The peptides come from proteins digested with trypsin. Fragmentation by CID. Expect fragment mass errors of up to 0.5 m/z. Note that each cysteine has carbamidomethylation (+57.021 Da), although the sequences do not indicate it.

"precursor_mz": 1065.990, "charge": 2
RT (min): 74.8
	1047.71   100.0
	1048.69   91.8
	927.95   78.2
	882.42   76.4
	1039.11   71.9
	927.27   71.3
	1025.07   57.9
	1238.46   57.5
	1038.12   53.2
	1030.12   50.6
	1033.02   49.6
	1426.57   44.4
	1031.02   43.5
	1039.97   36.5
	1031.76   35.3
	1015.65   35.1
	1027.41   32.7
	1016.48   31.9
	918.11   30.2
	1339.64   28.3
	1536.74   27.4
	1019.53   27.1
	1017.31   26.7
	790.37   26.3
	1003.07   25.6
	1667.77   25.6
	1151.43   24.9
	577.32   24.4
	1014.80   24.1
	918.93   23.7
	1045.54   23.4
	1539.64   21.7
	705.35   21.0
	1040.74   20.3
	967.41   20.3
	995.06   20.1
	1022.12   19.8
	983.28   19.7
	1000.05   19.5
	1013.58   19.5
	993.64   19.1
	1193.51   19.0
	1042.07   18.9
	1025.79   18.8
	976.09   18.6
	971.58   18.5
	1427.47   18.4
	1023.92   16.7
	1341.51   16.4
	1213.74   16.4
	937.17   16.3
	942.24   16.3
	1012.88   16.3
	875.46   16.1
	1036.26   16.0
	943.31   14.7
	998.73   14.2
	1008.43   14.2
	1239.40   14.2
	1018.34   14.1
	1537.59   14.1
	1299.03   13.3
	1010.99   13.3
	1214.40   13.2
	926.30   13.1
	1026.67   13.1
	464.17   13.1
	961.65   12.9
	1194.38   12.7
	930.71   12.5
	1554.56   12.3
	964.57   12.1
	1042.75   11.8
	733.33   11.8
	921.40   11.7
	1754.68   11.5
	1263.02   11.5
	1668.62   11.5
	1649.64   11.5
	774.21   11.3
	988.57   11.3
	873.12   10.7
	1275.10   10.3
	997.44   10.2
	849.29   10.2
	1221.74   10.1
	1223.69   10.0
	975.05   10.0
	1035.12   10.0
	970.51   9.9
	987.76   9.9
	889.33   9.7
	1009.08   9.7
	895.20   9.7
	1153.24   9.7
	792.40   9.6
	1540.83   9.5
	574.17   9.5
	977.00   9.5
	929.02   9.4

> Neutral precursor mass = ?
2129.965 Da, which is the difference m/z − 1.00728 multiplied by 2.

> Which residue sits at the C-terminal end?
K (lysine).

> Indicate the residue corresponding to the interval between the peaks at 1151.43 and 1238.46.
The gap equals 87.03 and corresponds to serine (S), which has a residue mass of 87.03.

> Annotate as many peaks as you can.
y12 (1238.46); y14 (1426.57); y13 (1339.64); b15-H2O (1536.74); y8 (790.37); b16 (1667.77); y11 (1151.43); y5 (577.32); y15 (1539.64); b6 (705.35); y14 isotope (1427.47); b12 (1341.51); b8-H2O (875.46); y10 (1036.26); y12 isotope (1239.40); b15-H2O isotope (1537.59); y4 (464.17); b15 (1554.56); y7 (733.33); y9 (921.40); b17 (1754.68); b16 isotope (1668.62); b7 (792.40); y15 isotope (1540.83); b5-H2O (574.17)

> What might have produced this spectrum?
SLYEVLSTSDDMGGVLSDDK
Match probability: 99%

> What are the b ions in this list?
b6, b7, b12, b15, b16 and b17.